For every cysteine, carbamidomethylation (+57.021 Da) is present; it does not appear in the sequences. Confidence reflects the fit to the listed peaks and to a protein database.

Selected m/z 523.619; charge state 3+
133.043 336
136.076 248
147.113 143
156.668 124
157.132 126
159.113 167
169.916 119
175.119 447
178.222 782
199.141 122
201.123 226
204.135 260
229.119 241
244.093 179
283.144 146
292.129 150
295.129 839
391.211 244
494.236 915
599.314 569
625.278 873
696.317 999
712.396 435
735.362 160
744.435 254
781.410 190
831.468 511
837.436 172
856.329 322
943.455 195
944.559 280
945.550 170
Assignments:
- 136.076: immonium Y
- 147.113: y1+
- 159.113: y3++
- 204.135: y2+
- 744.435: y6+
- 831.468: y7+
- 944.559: y8+
Assignment: VSFYQLSGK(gg)QIGK
How sure: 0.98
Modified residues: a diglycine remnant of ubiquitin on K9; Molecular formula: C71H113N19O21; Calculated mass: 1567.8358 Da; Share of listed intensity explained: 17%; Bonds covered: 6 of 12; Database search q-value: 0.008; Source protein: Intraflagellar transport protein 122 homolog (IFT122, Q9HBG6); Residues: 263-275; Taxon: Homo sapiens

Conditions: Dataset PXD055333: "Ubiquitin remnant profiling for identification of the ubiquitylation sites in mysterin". The sample is from Homo sapiens. The sample: strain: HEK293T; material: cells; genotype: mysterin RING finger mutant (H4014N) overexpression; extract: K-ε-GG ubiquitin remnant peptide enrichment. The sample was digested using trypsin. Mass spectrometer: Orbitrap Fusion Lumos. Fragmentation method: HCD.